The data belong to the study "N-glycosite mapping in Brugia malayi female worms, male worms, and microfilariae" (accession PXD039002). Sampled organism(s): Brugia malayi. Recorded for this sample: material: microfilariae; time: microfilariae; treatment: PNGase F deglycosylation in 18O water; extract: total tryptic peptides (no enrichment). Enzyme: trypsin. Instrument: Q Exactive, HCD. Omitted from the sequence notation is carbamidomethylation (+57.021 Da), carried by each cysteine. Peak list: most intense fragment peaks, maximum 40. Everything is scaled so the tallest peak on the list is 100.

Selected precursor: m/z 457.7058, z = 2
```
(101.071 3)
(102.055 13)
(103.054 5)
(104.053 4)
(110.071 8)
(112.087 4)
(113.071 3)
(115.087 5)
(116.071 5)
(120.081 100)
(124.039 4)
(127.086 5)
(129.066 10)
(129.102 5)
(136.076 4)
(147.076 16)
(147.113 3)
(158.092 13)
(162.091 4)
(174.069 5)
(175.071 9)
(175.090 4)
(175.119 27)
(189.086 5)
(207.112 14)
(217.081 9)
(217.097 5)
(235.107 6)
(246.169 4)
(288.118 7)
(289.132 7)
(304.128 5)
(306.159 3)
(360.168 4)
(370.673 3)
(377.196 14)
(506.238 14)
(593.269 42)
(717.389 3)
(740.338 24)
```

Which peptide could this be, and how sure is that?
SSFSEAMR, secure, 99%

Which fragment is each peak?
175.119 y1+; 306.159 y2+; 377.196 y3+; 506.238 y4+; 593.269 y5+; 740.338 y6+; 370.673 y6++; 175.071 b2+; 158.092 y1-NH3+; 289.132 y2-NH3+; 360.168 y3-NH3+; 304.128 b3-H2O+; 147.076 a2+; 189.086 int(SE-CO); 207.112 int(SF-CO); 217.081 int(SE); 217.097 int(SF-H2O); 235.107 int(SF); 288.118 int(SEA); 102.055 Imm-E; 104.053 Imm-M; 112.087 Imm-R-NH3; 120.081 Imm-F